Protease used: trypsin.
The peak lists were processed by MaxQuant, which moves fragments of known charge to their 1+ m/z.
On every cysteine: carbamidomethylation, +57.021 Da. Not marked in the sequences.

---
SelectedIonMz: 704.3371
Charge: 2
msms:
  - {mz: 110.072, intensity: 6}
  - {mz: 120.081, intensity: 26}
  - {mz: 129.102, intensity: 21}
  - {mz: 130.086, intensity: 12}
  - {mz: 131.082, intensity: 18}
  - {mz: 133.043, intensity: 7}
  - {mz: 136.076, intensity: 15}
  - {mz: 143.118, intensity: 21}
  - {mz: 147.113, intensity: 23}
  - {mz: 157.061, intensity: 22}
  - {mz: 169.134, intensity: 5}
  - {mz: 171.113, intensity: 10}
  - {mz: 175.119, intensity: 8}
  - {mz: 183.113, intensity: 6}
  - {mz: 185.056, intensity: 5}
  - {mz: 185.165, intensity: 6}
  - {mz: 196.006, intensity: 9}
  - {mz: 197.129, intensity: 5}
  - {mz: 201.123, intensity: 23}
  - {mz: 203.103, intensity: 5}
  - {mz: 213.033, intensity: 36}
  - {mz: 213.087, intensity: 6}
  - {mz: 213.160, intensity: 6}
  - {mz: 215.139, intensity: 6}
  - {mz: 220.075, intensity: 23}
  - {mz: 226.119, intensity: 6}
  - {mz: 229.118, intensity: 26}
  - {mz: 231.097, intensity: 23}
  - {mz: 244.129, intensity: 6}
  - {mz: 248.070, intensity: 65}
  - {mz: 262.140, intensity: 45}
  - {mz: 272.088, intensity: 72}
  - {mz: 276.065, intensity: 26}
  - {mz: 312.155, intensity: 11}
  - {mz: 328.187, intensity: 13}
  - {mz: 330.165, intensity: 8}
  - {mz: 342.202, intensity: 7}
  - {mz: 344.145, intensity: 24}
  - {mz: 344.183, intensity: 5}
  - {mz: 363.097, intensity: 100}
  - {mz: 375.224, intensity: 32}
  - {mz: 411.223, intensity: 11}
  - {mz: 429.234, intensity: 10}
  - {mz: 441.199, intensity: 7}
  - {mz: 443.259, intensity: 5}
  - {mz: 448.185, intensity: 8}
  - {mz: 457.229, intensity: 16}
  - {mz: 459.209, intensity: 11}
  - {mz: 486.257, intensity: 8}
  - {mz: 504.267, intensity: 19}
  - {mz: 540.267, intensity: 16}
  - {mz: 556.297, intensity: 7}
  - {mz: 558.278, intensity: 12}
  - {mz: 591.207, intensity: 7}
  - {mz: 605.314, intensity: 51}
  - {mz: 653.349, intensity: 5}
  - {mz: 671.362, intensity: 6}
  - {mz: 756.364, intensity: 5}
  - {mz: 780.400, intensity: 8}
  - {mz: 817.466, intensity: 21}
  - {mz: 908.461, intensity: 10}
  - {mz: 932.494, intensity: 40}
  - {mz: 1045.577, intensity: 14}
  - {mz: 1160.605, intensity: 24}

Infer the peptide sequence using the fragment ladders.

A precursor at m/z 704.3371 with charge 2+ means a neutral mass of 1406.660 Da.

The y-ion series, read from the C-terminus, with a start of 19.018 (water plus a proton):
y1 147.113: +128.095 = K
y2 262.140: +115.027 = D
y3 375.224: +113.084 = L/I
y4 504.267: +129.043 = E
y5 605.314: +101.047 = T
y7 817.466: +212.152 = tentatively L/I + V, order unknown
y8 932.494: +115.028 = D
y9 1045.577: +113.083 = L/I
y10 1160.605: +115.028 = D
The gap from the last y ion to the whole peptide (MH+) is 247.06, which corresponds to tentatively C(+57.02) + S, order unknown

b series from the N-terminal end, starting value H+ (1.007):
b2 248.070: +247.063 = tentatively C(+57.02) + S, order unknown
b3 363.097: +115.027 = D
b5 591.207: +228.110 = tentatively D + L/I, or E + V, or M + P, order unknown

Partial sequence: [gap 247.063]DLD[gap 212.152]TELDK. L stands for leucine or isoleucine, which have the same mass.

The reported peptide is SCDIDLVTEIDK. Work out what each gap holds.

247.063 Da is SC[+57.0215], whose residues add up to 247.063.
212.152 Da is LV, whose residues add up to 212.152.
The peptide's calculated mass is 1406.660 Da.

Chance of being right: 0.99
Peak assignments: 129.102 is y1-H2O, 130.086 is y1-NH3, 133.043 is C(cam) immonium, 147.113 is y1, 183.113 is internal VT-H2O, 185.165 is internal LV-CO, 201.123 is internal VT, 203.103 is internal TE-CO, 213.087 is internal TE-H2O, 213.160 is internal LV, 220.075 is a2, 229.118 is internal DI, 231.097 is internal TE, 244.129 is y2-H2O, 248.070 is b2, 262.140 is y2, 276.065 is internal CD, 312.155 is internal VTE-H2O, 328.187 is internal DLV, 330.165 is internal VTE, 342.202 is internal IDL, 344.145 is internal DID, 344.183 is y6-NH3++, 363.097 is b3, 375.224 is y3, 429.234 is internal DLVT, 457.229 is internal DIDL, 459.209 is internal TEID, 486.257 is y4-H2O, 504.267 is y4, 591.207 is b5, 605.314 is y5, 817.466 is y7, 932.494 is y8, 1045.577 is y9, 1160.605 is y10